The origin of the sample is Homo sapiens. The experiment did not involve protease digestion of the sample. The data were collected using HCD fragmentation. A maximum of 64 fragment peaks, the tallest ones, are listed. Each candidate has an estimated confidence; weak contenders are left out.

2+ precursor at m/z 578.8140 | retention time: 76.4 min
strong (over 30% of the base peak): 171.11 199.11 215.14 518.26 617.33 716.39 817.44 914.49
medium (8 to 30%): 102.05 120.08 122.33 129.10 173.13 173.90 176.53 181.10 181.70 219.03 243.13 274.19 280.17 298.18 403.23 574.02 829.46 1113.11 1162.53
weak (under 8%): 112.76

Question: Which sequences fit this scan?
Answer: LEPTVVDEVR
P(correct): 99%

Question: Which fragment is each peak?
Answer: imm(E) = 102.05 | int(PT-CO) = 171.11 | int(PT-H2O) = 181.10 | int(PT) = 199.11 | a2 = 215.14 | b2 = 243.13 | y2 = 274.19 | int(PTV-H2O) = 280.17 | int(PTV) = 298.18 | y3 = 403.23 | y4 = 518.26 | y5 = 617.33 | y6 = 716.39 | y7 = 817.44 | y8 = 914.49

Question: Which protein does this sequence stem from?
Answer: Tubulin alpha-8 chain (TUBA8, Q9NY65), residues 70 to 79; it is shared, with other genes numbering 2.

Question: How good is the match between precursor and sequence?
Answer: theoretical_mz=578.8141; error=-0.1 ppm.

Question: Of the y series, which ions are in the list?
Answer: y2, y3, y4, y5, y6, y7 and y8.

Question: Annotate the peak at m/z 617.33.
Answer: The peak at m/z 617.33 is the ion y5, which here means the last 5 residues (VDEVR), charge 1+.